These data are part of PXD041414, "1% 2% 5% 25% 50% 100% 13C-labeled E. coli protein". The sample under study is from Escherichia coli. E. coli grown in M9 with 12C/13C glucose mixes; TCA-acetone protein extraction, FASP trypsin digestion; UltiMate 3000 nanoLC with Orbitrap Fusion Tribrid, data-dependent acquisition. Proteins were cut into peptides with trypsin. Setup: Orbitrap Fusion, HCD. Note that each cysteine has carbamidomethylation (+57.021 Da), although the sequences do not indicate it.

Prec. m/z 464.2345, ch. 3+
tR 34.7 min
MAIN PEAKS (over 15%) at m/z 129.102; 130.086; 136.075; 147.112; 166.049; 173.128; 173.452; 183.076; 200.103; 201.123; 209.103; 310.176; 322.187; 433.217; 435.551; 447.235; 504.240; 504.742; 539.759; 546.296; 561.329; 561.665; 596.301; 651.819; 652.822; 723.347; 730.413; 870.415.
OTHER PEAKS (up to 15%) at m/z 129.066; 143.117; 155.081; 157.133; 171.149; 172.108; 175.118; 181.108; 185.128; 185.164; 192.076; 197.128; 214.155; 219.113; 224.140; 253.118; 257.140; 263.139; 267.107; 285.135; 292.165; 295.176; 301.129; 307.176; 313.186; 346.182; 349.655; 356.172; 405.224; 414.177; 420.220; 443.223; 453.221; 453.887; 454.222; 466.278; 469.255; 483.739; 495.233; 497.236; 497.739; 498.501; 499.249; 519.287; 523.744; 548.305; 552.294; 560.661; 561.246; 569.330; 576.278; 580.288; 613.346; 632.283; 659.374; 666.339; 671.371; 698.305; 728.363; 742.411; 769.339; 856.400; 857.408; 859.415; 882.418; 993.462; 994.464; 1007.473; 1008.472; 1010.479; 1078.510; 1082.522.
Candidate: AQIAHFFEHYK
Posterior probability: 99%
Precursor mass error: -0.9 ppm
Matched intensity: 59%
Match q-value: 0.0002
From protein: Inorganic pyrophosphatase (ppa, P0A7B0)
Location: 133-143
Protein's organism: Escherichia coli
Labelled peaks:
y1-H2O	129.10
y1-NH3	130.09
imm Y	136.08
y1	147.11
int IA-CO	157.13
a2	172.11
int AH-CO	181.11
b2-NH3	183.08
int IA	185.13
b2	200.10
int AH	209.10
int HF-CO	257.14
int EH	267.11
int HF	285.14
y2-H2O	292.17
b3-H2O	295.18
int HY	301.13
y2	310.18
b3	313.19
int IAH	322.19
int AHF	356.17
int FEH	414.18
y3	447.24
int IAHF	469.26
y7-H2O^2	495.23
y7^2	504.24
y7^2 13C	504.74
y8^2	539.76
int HFFE	561.25
y4	576.28
y9^2	596.30
y10-NH3^2	651.82
y5	723.35
y6	870.42
y7	1007.47
y8	1078.51